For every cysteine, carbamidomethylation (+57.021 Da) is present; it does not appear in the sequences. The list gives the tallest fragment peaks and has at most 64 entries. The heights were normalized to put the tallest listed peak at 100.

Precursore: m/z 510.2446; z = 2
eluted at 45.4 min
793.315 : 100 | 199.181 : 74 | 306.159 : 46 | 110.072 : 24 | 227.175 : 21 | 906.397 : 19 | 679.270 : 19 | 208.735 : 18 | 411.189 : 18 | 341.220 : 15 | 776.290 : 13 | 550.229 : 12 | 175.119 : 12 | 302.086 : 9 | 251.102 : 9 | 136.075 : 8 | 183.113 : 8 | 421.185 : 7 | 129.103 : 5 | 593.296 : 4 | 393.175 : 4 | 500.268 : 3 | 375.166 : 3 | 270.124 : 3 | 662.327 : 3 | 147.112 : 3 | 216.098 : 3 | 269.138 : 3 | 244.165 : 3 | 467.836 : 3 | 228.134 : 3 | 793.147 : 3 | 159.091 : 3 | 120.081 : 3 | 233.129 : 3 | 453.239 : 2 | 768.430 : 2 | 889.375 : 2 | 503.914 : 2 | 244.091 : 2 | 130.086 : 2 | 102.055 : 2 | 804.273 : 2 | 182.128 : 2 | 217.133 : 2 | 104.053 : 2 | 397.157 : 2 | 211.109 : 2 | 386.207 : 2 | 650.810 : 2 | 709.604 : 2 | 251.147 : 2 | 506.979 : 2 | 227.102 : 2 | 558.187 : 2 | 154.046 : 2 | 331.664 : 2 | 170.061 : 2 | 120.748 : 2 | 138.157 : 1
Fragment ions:
* 102.055 = imm. E
* 104.053 = imm. M
* 175.119 = y1
* 199.181 = a2
* 216.098 = internal-NE-CO
* 227.175 = b2
* 228.134 = internal-LN
* 244.091 = internal-NE
* 306.159 = y2
* 341.220 = b3
* 397.157 = y6++
* 421.185 = y3
* 453.239 = b4-NH3
* 550.229 = y4
* 679.270 = y5
* 776.290 = y6-NH3
* 793.315 = y6
* 889.375 = y7-NH3
* 906.397 = y7
Candidates:
1. LLNEEDMR, almost certain
Formula: C41H70N12O16S; Precursor error: -0.7 ppm; Backbone bonds with an ion: 7 of 7; Neutral mass: 1018.475 Da

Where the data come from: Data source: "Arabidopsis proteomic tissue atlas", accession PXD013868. Species: Arabidopsis thaliana. Experimental condition: strain: Columbia-0; genotype: wild type. Protease: trypsin. Measured on Q Exactive HF (HCD).